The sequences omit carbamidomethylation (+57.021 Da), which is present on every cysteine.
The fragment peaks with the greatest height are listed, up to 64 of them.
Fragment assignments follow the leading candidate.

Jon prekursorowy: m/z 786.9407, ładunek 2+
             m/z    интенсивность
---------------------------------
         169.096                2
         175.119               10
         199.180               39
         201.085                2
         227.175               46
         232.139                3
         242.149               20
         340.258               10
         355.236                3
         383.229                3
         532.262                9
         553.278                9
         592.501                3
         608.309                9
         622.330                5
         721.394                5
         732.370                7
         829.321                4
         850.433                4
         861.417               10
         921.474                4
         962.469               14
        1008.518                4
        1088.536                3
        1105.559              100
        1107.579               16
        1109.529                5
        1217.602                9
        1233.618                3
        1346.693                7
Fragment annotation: y1 (175.119), a2 (199.180), int. AE (201.085), b2 (227.175), y2 (232.139), int. LQ (242.149), b3 (340.258), y10^2+ (553.278), y11-H2O^2+ (608.309), y5 (622.330), y6 (721.394), y7 (850.433), y8 (921.474), y9 (1008.518), y10-NH3 (1088.536), y10 (1105.559), y11 (1233.618), y12 (1346.693)
Putative peptide: LILQPSAEVNLYGR
Match confidence: 99%
Calculated monoisotopic mass: 1571.8671 Da; Precursor mass error: -0.2 ppm; Intensity explained: 77%; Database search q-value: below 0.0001; Protein match: Copper resistance protein B (pcoB, Q9I251); Protein positions: 245-258; Order not shown by the fragments: N10-Y12

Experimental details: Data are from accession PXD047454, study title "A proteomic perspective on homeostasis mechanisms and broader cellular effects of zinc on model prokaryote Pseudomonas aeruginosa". The analysed material came from Pseudomonas aeruginosa PAO1. Experimental condition: material: cells; medium: M9 minimal medium; time: 16 h (mid-log phase). Digestion of the proteins employed trypsin. Spectra were acquired on Q Exactive.